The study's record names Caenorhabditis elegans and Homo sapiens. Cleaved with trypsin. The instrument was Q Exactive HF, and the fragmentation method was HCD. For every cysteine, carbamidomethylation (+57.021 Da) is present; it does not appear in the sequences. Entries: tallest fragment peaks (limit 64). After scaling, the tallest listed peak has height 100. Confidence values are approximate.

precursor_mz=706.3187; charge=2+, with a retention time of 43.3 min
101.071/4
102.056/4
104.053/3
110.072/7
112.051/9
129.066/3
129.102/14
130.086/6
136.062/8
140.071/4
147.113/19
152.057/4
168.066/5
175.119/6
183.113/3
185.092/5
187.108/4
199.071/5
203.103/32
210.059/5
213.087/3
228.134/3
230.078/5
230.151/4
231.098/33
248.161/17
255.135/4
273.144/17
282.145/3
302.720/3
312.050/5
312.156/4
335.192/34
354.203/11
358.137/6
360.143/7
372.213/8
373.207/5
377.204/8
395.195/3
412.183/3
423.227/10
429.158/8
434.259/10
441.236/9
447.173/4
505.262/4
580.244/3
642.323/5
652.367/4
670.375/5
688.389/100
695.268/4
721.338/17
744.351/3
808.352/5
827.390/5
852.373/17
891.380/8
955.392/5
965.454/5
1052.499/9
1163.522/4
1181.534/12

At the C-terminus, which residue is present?
Lysine, written K.

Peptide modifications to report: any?
The answer is no.

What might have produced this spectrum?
{"TEESLMSEQTEK": 0.95}

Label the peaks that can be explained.
147.113 -> y1 | 377.204 -> y3 | 505.262 -> y4 | 721.338 -> y6 | 852.373 -> y7 | 965.454 -> y8 | 1052.499 -> y9 | 1181.534 -> y10 | 231.098 -> b2 | 360.143 -> b3 | 447.173 -> b4 | 129.102 -> y1-H2O | 130.086 -> y1-NH3 | 1163.522 -> y10-H2O | 213.087 -> b2-H2O | 429.158 -> b4-H2O | 203.103 -> a2 | 101.071 -> Q immonium | 102.056 -> E immonium | 104.053 -> M immonium
Probably co-isolated: GANDVM(+15.99)LDEM(+15.99)ER (2+), giving 129.066 -> b2 | 175.119 -> y1 | 358.137 -> b4 | 580.244 -> y4 | 695.268 -> y5 | 808.352 -> y6 | 955.392 -> y7